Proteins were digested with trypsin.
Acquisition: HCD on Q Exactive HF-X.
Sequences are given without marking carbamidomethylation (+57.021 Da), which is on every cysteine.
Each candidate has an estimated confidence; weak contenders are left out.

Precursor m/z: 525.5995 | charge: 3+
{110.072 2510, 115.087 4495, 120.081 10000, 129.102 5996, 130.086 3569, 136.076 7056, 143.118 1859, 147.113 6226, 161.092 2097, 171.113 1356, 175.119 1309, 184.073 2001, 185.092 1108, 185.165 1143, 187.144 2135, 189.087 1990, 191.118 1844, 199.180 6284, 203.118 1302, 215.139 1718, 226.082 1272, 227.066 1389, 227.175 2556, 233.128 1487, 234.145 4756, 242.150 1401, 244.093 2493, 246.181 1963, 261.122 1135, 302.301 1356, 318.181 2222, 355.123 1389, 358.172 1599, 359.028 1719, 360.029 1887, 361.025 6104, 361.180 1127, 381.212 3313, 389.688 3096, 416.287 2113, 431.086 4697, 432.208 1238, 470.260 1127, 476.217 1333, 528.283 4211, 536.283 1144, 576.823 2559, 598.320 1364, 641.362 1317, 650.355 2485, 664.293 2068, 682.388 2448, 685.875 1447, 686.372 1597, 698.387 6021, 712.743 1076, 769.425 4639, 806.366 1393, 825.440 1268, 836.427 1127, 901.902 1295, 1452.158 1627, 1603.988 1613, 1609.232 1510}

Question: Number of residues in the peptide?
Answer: Peptide length = 13 residues.

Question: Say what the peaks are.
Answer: 120.081 -> F immonium; 136.076 -> Y immonium; 147.113 -> y1; 698.387 -> y6; 129.102 -> y1-18; 234.145 -> y2; 769.425 -> y7; 528.283 -> y4; 130.086 -> y1-17; 381.212 -> y3; 318.181 -> GIF internal; 161.092 -> a2; 189.087 -> b2; 242.150 -> AGI internal; 806.366 -> b6; 641.362 -> y5

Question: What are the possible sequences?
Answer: TSK[+114.0429]DPYAGIFFSK
Match confidence: 0.99

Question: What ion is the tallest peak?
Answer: The peak at m/z 120.081 is assigned to F immonium, which represents the immonium ion of phenylalanine.

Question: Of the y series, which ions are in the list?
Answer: y1, y2, y3, y4, y5, y6 and y7.

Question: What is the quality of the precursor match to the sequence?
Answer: Error in ppm: -0.6 (calculated m/z 525.5998).